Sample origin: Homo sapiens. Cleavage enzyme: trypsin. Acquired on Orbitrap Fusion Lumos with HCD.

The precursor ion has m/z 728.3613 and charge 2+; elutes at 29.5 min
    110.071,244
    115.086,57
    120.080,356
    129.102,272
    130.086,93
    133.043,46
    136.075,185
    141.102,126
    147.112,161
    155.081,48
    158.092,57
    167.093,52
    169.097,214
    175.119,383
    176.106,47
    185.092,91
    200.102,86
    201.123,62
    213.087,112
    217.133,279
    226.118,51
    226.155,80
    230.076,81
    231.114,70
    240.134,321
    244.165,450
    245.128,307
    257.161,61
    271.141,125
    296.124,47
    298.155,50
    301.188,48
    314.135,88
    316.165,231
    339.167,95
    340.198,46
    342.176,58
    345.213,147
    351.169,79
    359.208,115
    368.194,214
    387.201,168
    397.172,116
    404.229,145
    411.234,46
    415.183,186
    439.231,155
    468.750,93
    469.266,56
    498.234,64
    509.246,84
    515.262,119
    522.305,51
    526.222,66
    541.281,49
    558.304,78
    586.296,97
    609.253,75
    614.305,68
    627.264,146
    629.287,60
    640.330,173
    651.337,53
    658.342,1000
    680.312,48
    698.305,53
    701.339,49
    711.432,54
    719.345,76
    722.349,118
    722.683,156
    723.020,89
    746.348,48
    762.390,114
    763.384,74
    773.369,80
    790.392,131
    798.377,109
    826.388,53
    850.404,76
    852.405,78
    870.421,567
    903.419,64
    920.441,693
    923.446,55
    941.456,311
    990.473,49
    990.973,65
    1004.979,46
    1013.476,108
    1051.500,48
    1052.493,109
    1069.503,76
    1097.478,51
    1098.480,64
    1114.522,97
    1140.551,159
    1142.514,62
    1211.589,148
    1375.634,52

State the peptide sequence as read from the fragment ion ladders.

The precursor has m/z 728.3613 and charge 2+, which gives a neutral mass of 1454.708 Da.

y series | from C-terminus | start H2O + H+ (19.018):
y1 147.112: +128.094 = K
y2 244.165: +97.053 = P
y3 345.213: +101.048 = T
y(n) 658.342: +313.129 = unidentified residues
y(n) 773.369: +115.027 = D
y(n) 870.421: +97.052 = P
y(n) 941.456: +71.035 = A
y(n) 1140.551: +199.095 = a gap (could be A + Q, in either order)
y(n) 1211.589: +71.038 = A
From the final y ion to the whole peptide (MH+): 244.13 = a gap (could be F + P, or L/I + M, in either order)

The b ladder begins at 1.007 (a proton) and is read from the N-terminus:
b2 245.128: +244.121 = a gap (could be F + P, or L/I + M, in either order)
b3 316.165: +71.037 = A
b4 387.201: +71.036 = A
b5 515.262: +128.061 = Q
b6 586.296: +71.034 = A
b8 798.377: +212.081 = a gap (could be D + P, in either order)

From these steps alone: (244.121 Da)AAQAPD(313.129 Da)TPK.

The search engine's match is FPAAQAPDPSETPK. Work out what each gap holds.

244.121 = FP (calculated 244.121)
313.129 = PSE (calculated 313.127)
The whole peptide comes to 1454.704 Da, against 1454.708 measured.

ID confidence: firm, 99%
Labelled peaks: 658.342 is y6; 870.421 is y8; 244.165 is y2; 120.080 is immonium F; 240.134 is internal PAA; 941.456 is y9; 245.128 is b2; 217.133 is a2; 129.102 is y1-H2O; 316.165 is b3; 368.194 is internal PAAQ; 169.097 is internal PA; 415.183 is internal PSET; 640.330 is y6-H2O; 387.201 is b4; 147.112 is y1; 1140.551 is y11; 439.231 is internal PAAQA; 1211.589 is y12; 345.213 is y3; 627.264 is internal PDPSET; 141.102 is internal PA-CO; 271.141 is internal AAQ; 515.262 is b5; 397.172 is internal PDPS; 359.208 is a4; 213.087 is internal PD; 1052.493 is y10-NH3; 798.377 is b8; 586.296 is b6; 130.086 is y1-NH3; 185.092 is internal PS; 314.135 is internal PSE; 200.102 is internal AQ; 773.369 is y7; 226.155 is y2-H2O; 852.405 is y8-H2O; 558.304 is a6; 498.234 is b5-NH3; 342.176 is internal AAQA; 923.446 is y9-H2O; 298.155 is b3-H2O; 1051.500 is y10-H2O; 296.124 is internal PSE-H2O